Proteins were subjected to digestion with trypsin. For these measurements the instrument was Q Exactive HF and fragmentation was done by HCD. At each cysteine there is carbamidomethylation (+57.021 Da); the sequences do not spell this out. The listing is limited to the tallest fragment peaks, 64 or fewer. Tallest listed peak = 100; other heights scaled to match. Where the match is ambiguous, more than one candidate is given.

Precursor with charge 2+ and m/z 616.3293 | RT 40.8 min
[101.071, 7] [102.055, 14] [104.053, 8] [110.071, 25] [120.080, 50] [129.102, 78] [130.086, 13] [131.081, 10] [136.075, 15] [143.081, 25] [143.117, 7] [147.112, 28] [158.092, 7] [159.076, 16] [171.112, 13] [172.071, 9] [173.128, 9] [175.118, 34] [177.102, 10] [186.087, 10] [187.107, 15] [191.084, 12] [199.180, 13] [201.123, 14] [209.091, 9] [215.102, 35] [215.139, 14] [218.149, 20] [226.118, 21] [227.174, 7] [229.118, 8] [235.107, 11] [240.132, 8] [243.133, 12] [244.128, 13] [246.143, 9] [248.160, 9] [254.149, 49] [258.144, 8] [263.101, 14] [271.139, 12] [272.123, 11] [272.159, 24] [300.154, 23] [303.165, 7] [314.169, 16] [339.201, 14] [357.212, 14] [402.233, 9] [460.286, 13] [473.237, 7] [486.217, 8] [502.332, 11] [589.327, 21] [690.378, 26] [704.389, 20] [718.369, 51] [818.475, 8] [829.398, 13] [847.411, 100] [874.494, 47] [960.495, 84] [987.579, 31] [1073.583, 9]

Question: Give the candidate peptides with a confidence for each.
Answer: {"ASILEEETLAR": "99%"}

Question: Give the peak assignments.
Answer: 847.41 is y7 | 960.50 is y8 | 718.37 is y6 | 254.15 is b3-H2O | 175.12 is y1 | 272.16 is b3 | 589.33 is y5 | 159.08 is b2 | 102.06 is imm(E) | 829.40 is y7-H2O | 460.29 is y4 | 131.08 is a2 | 1073.58 is y9 | 158.09 is y1-NH3

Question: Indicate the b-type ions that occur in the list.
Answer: b2 and b3.